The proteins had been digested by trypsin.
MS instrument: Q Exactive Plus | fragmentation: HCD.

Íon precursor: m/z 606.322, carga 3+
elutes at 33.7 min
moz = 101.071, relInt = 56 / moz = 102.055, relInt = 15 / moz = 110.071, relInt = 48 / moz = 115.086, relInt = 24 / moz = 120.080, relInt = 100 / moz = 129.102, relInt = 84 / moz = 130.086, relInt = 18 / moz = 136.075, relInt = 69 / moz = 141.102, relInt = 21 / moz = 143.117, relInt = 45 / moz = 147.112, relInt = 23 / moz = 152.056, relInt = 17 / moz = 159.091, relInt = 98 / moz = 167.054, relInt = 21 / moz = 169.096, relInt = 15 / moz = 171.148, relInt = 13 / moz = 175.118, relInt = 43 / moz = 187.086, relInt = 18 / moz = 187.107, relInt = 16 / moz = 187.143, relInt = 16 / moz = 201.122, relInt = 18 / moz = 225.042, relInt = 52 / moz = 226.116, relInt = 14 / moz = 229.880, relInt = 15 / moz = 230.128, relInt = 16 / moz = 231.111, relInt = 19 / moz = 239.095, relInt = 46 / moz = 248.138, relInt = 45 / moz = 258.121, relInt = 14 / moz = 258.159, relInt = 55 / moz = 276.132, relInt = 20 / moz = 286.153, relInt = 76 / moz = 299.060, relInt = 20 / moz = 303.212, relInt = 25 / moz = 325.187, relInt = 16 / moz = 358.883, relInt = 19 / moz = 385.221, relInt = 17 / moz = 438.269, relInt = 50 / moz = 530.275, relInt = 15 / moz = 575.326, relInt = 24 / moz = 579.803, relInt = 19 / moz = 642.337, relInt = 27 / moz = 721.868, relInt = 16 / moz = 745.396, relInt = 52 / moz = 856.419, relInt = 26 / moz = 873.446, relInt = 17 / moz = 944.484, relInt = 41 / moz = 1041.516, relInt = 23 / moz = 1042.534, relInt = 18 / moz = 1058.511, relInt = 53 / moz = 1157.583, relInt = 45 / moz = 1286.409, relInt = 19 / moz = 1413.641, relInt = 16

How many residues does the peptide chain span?
15 residues long.

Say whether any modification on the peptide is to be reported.
No modifications to list.

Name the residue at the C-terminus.
Arginine, i.e. R.

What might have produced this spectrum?
QFVWVVNAQNQAEKR [99%]

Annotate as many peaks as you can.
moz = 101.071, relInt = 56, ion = a1 / moz = 102.055, relInt = 15, ion = imm. E / moz = 110.071, relInt = 48, ion = ? / moz = 115.086, relInt = 24, ion = ? / moz = 120.080, relInt = 100, ion = imm. F / moz = 129.102, relInt = 84, ion = ? / moz = 130.086, relInt = 18, ion = ? / moz = 136.075, relInt = 69, ion = ? / moz = 141.102, relInt = 21, ion = ? / moz = 143.117, relInt = 45, ion = ? / moz = 147.112, relInt = 23, ion = ? / moz = 152.056, relInt = 17, ion = ? / moz = 159.091, relInt = 98, ion = imm. W / moz = 167.054, relInt = 21, ion = ? / moz = 169.096, relInt = 15, ion = ? / moz = 171.148, relInt = 13, ion = ? / moz = 175.118, relInt = 43, ion = y1 / moz = 187.086, relInt = 18, ion = ? / moz = 187.107, relInt = 16, ion = ? / moz = 187.143, relInt = 16, ion = ? / moz = 201.122, relInt = 18, ion = ? / moz = 225.042, relInt = 52, ion = ? / moz = 226.116, relInt = 14, ion = ? / moz = 229.880, relInt = 15, ion = ? / moz = 230.128, relInt = 16, ion = ? / moz = 231.111, relInt = 19, ion = ? / moz = 239.095, relInt = 46, ion = ? / moz = 248.138, relInt = 45, ion = a2 / moz = 258.121, relInt = 14, ion = b2-H2O / moz = 258.159, relInt = 55, ion = ? / moz = 276.132, relInt = 20, ion = b2 / moz = 286.153, relInt = 76, ion = ? / moz = 299.060, relInt = 20, ion = ? / moz = 303.212, relInt = 25, ion = y2 / moz = 325.187, relInt = 16, ion = ? / moz = 358.883, relInt = 19, ion = ? / moz = 385.221, relInt = 17, ion = int(VWV) / moz = 438.269, relInt = 50, ion = ? / moz = 530.275, relInt = 15, ion = ? / moz = 575.326, relInt = 24, ion = ? / moz = 579.803, relInt = 19, ion = ? / moz = 642.337, relInt = 27, ion = b5-H2O / moz = 721.868, relInt = 16, ion = y12 2+ / moz = 745.396, relInt = 52, ion = y6 / moz = 856.419, relInt = 26, ion = b7-NH3 / moz = 873.446, relInt = 17, ion = b7 / moz = 944.484, relInt = 41, ion = b8 / moz = 1041.516, relInt = 23, ion = y9-NH3 / moz = 1042.534, relInt = 18, ion = ? / moz = 1058.511, relInt = 53, ion = y9 / moz = 1157.583, relInt = 45, ion = y10 / moz = 1286.409, relInt = 19, ion = ? / moz = 1413.641, relInt = 16, ion = ?

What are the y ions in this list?
y1, y2, y6, y9, y10 and y12.

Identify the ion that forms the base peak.
m/z 120.080 = imm. F; the immonium ion of phenylalanine.

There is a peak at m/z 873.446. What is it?
The ion at m/z 873.446 is b7, corresponding to the first 7 residues (QFVWVVN), charge 1+.